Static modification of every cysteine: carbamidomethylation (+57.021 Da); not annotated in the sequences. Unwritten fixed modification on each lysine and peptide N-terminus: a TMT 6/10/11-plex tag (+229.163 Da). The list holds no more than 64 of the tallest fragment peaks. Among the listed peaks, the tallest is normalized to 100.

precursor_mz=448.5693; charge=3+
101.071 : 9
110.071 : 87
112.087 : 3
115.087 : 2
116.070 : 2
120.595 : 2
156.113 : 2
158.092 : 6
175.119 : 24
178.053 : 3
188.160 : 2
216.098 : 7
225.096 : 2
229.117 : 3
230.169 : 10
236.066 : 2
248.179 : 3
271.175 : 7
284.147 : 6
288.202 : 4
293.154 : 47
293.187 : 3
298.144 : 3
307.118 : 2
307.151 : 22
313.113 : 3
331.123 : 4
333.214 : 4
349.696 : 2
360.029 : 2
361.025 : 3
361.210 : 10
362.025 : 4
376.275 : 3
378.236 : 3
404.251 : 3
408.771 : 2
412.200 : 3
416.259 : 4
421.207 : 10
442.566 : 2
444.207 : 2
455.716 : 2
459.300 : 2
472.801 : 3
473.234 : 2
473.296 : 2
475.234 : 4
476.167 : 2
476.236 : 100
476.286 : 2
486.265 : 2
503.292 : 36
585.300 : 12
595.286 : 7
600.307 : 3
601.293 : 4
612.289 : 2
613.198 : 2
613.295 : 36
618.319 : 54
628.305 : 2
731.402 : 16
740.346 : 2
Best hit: MDHLDSQIR - very strong
Modified residues: only the fixed ones; Molecular formula: C53[13C]4H95N16[15N]O18S; Monoisotopic mass: 1342.6866 Da; Error: -0.4 ppm; Explained intensity: 78%; Taxon: Gallus gallus; Measured neutral mass: 1342.686 Da
Annotation:
m/z 476.24: b2
m/z 110.07: imm(H)
m/z 618.32: y5
m/z 613.30: b3
m/z 503.29: y4
m/z 175.12: y1
m/z 307.15: b3(2+)
m/z 731.40: y6
m/z 421.21: b5(2+)
m/z 230.17: cleaved tag
m/z 361.21: b1
m/z 101.07: imm(Q)
m/z 595.29: b3-H2O
m/z 216.10: SQ internal
m/z 271.18: y2-NH3
m/z 158.09: y1-NH3
m/z 331.12: DSQ internal
m/z 601.29: y5-NH3
m/z 288.20: y2
m/z 333.21: a1
m/z 416.26: y3
m/z 600.31: y5-H2O
m/z 313.11: DSQ-H2O internal
m/z 412.20: b5-H2O(2+)
m/z 298.14: b3-H2O(2+)
m/z 112.09: imm(R-NH3)
m/z 229.12: LD internal
m/z 444.21: LDSQ internal
m/z 442.57: p-H2O(3+)
m/z 486.27: y4-NH3
m/z 455.72: b6-H2O(2+)

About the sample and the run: Sampled organism(s): Gallus gallus. Sample details: strain: specific-pathogen-free chicken; material: bursa of Fabricius; fraction: 8. Proteolytic enzyme: trypsin. Precursors were fragmented using HCD; instrument: Q Exactive Plus.